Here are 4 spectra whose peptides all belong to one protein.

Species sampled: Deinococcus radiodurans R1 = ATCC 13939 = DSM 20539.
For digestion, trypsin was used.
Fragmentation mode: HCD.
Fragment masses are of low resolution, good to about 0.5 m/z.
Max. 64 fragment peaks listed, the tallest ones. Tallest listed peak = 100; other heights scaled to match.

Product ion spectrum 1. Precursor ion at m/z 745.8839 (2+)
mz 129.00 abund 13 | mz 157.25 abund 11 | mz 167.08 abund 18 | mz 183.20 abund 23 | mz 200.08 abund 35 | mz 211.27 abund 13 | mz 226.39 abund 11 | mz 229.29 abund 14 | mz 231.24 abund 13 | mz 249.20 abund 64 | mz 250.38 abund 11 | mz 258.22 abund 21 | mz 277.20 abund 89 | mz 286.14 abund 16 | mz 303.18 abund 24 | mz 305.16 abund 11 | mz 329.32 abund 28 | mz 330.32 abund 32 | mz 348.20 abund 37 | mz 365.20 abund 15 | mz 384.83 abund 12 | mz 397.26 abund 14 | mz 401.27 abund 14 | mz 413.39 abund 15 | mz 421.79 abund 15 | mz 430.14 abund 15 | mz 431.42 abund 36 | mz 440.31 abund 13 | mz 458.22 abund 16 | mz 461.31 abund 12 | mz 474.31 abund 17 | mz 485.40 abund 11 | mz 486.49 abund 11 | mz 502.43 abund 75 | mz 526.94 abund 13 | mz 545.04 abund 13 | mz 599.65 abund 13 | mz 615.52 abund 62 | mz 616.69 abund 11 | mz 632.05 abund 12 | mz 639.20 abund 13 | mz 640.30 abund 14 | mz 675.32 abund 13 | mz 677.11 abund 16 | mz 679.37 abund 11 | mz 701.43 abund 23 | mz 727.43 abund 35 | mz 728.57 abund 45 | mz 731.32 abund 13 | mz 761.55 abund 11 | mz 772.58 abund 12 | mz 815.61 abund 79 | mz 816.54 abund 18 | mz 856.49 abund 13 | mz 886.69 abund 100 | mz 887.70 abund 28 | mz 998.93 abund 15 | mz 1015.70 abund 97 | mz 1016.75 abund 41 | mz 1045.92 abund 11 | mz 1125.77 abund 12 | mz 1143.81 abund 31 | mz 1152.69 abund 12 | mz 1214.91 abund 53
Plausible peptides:
#1 FEAQEASIIAQAGR (confidence 99%)
Annotated peaks:
ion	m/z
y1-H2O	157.25
a2	249.20
b2	277.20
y3	303.18
b3-H2O	330.32
b3	348.20
y4-H2O	413.39
y4	431.42
y5-NH3	485.40
y5	502.43
y6	615.52
y6 isotope	616.69
y7	728.57
y8	815.61
y8 isotope	816.54
y9	886.69
y9 isotope	887.70
y10	1015.70
y10 isotope	1016.75
y11-H2O	1125.77
y11	1143.81
y12	1214.91

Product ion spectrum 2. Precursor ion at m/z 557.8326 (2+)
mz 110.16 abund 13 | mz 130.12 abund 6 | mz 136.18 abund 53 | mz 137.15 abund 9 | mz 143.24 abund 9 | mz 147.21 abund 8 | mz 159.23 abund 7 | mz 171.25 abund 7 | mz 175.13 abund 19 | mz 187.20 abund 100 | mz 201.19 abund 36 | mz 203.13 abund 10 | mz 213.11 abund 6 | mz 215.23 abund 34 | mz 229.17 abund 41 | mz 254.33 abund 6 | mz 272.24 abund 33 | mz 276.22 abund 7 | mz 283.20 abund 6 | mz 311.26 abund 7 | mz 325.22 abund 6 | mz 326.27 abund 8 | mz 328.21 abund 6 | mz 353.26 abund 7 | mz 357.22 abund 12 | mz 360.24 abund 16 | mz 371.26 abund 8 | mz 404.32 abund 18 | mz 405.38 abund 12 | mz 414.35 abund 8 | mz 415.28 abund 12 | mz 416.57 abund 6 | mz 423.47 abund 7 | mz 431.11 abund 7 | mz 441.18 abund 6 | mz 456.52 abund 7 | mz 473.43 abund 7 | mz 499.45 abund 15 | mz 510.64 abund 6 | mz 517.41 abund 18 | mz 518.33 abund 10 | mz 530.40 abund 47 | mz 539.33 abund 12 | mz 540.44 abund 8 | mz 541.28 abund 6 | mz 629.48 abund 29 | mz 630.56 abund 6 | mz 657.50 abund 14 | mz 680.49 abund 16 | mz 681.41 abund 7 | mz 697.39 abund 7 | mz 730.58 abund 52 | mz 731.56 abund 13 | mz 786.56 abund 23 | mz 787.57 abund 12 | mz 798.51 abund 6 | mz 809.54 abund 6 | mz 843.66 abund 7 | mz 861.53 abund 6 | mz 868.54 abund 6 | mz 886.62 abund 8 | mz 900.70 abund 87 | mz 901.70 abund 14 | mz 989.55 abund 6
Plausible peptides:
#1 TLGLTVGLANR (confidence 99%)
Annotated peaks:
ion	m/z
y1	175.13
a2	187.20
b2	215.23
b3-H2O	254.33
b3	272.24
y3	360.24
y4	473.43
y5	530.40
y6	629.48
y6 isotope	630.56
y7	730.58
y7 isotope	731.56
y8	843.66
y9	900.70
y9 isotope	901.70

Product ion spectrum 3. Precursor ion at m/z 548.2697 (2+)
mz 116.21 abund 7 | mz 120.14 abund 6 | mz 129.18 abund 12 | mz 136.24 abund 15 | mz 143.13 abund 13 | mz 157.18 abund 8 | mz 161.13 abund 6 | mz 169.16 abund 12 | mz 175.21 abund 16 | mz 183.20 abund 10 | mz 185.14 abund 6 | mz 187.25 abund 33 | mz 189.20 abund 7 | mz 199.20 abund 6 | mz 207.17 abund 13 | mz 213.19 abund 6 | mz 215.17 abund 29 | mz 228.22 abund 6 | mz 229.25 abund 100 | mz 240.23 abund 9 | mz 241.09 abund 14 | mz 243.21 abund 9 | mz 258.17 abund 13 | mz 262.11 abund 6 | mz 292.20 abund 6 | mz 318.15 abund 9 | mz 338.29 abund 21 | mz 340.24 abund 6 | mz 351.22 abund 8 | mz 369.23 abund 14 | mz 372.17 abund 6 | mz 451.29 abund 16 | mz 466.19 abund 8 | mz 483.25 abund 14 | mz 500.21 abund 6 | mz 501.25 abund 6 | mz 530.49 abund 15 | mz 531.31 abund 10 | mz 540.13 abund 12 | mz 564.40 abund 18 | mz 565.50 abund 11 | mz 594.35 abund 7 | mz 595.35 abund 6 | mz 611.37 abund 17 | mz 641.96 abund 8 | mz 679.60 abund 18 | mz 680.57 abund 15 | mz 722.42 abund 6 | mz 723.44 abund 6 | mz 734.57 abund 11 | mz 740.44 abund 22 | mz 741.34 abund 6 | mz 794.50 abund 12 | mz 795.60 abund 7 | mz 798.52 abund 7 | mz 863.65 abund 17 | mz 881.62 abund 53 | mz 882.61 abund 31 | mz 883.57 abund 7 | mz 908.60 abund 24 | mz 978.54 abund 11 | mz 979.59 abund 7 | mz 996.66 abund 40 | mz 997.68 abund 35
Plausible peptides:
#1 VDSDDLIYR (confidence 99%)
Annotated peaks:
ion	m/z
imm. Y	136.24
y1-H2O	157.18
y1	175.21
a2	187.25
b2	215.17
y2	338.29
y5 2+	340.24
y3	451.29
y4	564.40
y5	679.60
b7-H2O	740.44
b7-H2O isotope	741.34
y6	794.50
y6 isotope	795.60
y7	881.62
y7 isotope	882.61
y8-H2O	978.54
y8	996.66

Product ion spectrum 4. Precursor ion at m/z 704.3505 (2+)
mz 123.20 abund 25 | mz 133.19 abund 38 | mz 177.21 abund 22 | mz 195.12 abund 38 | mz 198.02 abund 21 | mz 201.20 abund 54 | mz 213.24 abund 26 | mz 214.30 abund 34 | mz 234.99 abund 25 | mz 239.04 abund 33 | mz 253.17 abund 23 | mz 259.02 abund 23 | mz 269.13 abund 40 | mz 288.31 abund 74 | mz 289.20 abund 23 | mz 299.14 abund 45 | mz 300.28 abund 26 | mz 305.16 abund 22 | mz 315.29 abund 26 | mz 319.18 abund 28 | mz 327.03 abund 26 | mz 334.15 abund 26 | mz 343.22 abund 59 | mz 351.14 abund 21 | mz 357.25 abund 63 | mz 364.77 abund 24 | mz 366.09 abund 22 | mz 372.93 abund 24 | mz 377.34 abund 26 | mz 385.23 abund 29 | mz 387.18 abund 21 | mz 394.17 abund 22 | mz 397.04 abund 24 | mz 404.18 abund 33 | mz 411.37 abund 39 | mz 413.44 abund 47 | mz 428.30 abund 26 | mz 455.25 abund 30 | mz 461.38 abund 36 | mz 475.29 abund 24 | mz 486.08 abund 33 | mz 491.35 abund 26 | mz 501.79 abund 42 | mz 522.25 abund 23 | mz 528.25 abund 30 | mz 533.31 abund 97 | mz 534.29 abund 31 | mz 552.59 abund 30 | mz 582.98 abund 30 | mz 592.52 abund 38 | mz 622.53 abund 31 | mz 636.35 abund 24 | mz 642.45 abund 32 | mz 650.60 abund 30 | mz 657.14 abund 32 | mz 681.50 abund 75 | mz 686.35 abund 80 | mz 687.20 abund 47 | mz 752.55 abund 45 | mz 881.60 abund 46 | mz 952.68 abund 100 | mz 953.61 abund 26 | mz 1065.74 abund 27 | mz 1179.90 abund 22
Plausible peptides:
#1 VENLAEAFMDLR (confidence 99%)
Annotated peaks:
ion	m/z
a2	201.20
y2	288.31
a3	315.29
b3	343.22
a4	428.30
y5	681.50
y6	752.55
y7	881.60
y8	952.68
y8 isotope	953.61
y9	1065.74

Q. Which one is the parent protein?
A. Protein translocase subunit SecA (secA, Q9RWU0).

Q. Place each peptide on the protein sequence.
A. VENLAEAFMDLR (37-48), TLGLTVGLANR (147-157), VDSDDLIYR (417-425), FEAQEASIIAQAGR (479-492).

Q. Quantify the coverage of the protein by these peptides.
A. Out of 868 residues, 46; that is 5%.